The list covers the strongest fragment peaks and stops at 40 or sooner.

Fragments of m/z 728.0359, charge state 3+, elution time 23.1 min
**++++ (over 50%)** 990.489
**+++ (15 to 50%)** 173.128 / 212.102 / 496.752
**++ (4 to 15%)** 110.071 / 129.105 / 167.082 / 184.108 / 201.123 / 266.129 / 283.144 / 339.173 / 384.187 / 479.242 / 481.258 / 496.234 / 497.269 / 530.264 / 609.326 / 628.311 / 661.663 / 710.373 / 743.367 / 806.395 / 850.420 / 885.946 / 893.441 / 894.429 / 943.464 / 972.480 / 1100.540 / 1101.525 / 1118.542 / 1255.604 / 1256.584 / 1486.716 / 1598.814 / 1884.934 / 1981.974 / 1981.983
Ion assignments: 990.49 -> y11 | 173.13 -> a2 | 212.10 -> internal PN | 201.12 -> b2 | 743.37 -> y15^2 | 850.42 -> y17^2 | 1981.97 -> y20 | 806.40 -> y9 | 1255.60 -> y13 | 1598.81 -> y16 | 628.31 -> y13^2 | 110.07 -> imm(H) | 885.95 -> y18^2 | 1101.53 -> y12-NH3 | 384.19 -> internal PNAT | 496.23 -> internal MVHQ | 972.48 -> y11-H2O | 1884.93 -> y19 | 184.11 -> internal PN-CO | 481.26 -> internal IMVH | 1100.54 -> y12-H2O | 1118.54 -> y12 | 893.44 -> y10
Shortlist: {"SLPNATIMVHQPSGGTGTSQAK": "high"}
Modifications: none
Chemical formula: C91H152N28O32S
Monoisotopic mass: 2181.0848 Da
Error: +0.5 ppm
Cleavages seen: 11 of 21
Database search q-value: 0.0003
Protein: ATP-dependent Clp protease proteolytic subunit (LOC101498767, A0A1S2YJW6)
Species: Cicer arietinum
Neutral mass: 2181.086 Da

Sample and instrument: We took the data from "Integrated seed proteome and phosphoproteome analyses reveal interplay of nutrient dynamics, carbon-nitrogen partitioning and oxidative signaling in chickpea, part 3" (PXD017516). Sampled organism(s): Cicer arietinum. Digestion of the proteins employed trypsin. The peptides were measured on TripleTOF 6600.